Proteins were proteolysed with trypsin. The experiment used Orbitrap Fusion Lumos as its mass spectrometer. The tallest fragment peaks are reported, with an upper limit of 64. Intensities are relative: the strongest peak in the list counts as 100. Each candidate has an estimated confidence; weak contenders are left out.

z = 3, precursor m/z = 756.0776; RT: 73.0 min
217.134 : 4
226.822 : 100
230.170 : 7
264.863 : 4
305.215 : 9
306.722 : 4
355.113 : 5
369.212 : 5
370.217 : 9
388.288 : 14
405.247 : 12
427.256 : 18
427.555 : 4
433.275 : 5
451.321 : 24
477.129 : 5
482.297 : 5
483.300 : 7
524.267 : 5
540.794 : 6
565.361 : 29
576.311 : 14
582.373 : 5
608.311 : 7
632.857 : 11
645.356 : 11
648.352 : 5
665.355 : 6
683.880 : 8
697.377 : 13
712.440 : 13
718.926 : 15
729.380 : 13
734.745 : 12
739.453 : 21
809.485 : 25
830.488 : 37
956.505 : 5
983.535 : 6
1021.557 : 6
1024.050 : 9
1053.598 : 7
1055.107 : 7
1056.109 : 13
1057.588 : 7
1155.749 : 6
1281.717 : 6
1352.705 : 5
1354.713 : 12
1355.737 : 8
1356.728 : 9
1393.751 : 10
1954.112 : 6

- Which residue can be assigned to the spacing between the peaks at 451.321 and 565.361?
  The separation is 114.040, consistent with asparagine (N) at residue mass 114.043.

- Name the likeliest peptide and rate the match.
  1. [+304.2071]-M[+15.9949]REFYPALEPFNK[+304.2071] (99%)

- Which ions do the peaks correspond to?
  cleaved tag 305.215, y(4)++ 405.247, y(1)+ 451.321, b(5)++ 524.267, y(2)+ 565.361, b(7)++ 608.311, b(9)++ 729.380, p-CH4SO+++ 734.745, y(4)+ 809.485, b(5)-CH4SO+ 983.535, b(9)-CH4SO+ 1393.751

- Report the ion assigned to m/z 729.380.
  The ion b(9)++ gives the peak at m/z 729.380; it corresponds to the first 9 residues (MREFYPALE), charge 2+.

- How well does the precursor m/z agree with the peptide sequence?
  By calculation the m/z is 756.0777, which means an error of -0.1 ppm.